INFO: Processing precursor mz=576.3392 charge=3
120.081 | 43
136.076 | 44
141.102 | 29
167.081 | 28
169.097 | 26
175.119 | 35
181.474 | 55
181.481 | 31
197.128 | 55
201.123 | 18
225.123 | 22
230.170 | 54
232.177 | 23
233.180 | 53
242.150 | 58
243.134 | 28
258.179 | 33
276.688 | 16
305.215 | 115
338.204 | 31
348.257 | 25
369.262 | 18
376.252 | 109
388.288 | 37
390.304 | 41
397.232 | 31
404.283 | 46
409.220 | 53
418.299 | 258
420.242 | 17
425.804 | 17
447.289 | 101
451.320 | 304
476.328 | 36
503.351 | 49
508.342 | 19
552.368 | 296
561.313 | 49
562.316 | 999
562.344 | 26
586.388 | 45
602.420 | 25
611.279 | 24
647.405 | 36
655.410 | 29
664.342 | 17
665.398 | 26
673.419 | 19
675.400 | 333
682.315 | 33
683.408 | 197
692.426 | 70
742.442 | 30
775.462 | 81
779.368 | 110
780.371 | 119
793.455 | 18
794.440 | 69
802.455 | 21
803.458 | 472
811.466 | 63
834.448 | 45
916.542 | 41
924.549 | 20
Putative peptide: [TMTpro]-AADLQIQMTK[TMTpro] 99%
PTMs: a TMTpro tag on the N-terminus and a TMTpro tag on K10
Elemental formula: C63[13C]14H133N15[15N]4O22S
Observed mass: 1725.996 Da
Order not fixed by the main ion series: none
Matched peaks:
internal LQ 242.150
y2²⁺ 276.688
cleaved tag 305.215
a1 348.257
b1 376.252
y4-H2O²⁺ 397.232
b2 447.289
y1 451.320
y2 552.368
b3 562.316
a4 647.405
y3-H2O 665.398
b4 675.400
y3 683.408
a5 775.462
y4-H2O 793.455
y4-NH3 794.440
b5 803.458
y4 811.466
b6 916.542
y5 924.549

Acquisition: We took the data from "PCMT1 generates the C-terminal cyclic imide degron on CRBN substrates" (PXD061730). Species listed for the study: Homo sapiens and Mus musculus. Recorded for this sample: run type: fraction series; material: hippocampus; tmt channels: wild type and Crbn knockout mice (4 each); fraction: 14. Enzyme used for proteolysis: trypsin. For these measurements the instrument was Orbitrap Eclipse and fragmentation was done by HCD.